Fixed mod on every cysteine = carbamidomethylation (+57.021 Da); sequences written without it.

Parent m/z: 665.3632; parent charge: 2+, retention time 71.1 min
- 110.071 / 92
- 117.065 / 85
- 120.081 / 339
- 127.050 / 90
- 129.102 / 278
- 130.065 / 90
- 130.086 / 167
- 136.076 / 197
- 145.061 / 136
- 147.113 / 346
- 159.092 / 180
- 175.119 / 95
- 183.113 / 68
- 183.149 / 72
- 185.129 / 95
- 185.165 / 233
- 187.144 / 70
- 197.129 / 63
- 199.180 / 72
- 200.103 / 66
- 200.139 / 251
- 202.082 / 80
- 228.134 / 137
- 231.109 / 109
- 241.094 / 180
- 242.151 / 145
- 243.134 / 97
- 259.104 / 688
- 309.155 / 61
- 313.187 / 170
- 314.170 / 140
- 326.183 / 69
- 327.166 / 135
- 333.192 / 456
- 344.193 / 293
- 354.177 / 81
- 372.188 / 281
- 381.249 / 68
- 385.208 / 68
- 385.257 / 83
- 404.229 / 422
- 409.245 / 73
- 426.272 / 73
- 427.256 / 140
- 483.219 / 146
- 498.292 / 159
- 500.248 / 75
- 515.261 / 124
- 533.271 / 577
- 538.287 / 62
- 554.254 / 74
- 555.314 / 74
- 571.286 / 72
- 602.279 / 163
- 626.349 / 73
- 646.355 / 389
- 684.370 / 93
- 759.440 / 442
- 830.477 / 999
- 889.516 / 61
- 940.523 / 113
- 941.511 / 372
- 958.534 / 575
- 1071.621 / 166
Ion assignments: {"y1": 147.113, "y2": 333.192, "y3": 404.229, "y4": 533.271, "y5": 646.355, "y6": 759.440, "y7": 830.477, "y8": 958.534, "y9": 1071.621, "b2": 145.061, "b3": 259.104, "b4": 372.188, "b5": 500.248, "b6": 571.286, "b7": 684.370, "y1-H2O": 129.102, "y1-NH3": 130.086, "y4-H2O": 515.261, "y8-H2O": 940.523, "y8-NH3": 941.511, "b2-H2O": 127.050, "b3-H2O": 241.094, "b4-H2O": 354.177, "b5-NH3": 483.219, "b6-NH3": 554.254, "a2": 117.065, "a3": 231.109, "a4": 344.193, "internal AL": 185.129, "internal QA": 200.103, "internal NL-CO": 200.139, "internal SN": 202.082, "internal NL": 228.134, "internal LQ": 242.151, "internal IE": 243.134, "internal LQA": 313.187, "internal IEA": 314.170, "internal LQAL": 426.272, "internal ALIE": 427.256, "W immonium": 159.092}
Call: GSNLQALIEAWK, almost certain
Chemical formula: C60H96N16O18
Theoretical neutral mass: 1328.7089 Da
Precursor error: +2.3 ppm
Matched intensity: 79%
Bond coverage: 10 of 11
Measured neutral mass: 1328.712 Da

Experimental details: Cleavage enzyme: trypsin. Run on Orbitrap Exploris 480, fragmented with HCD.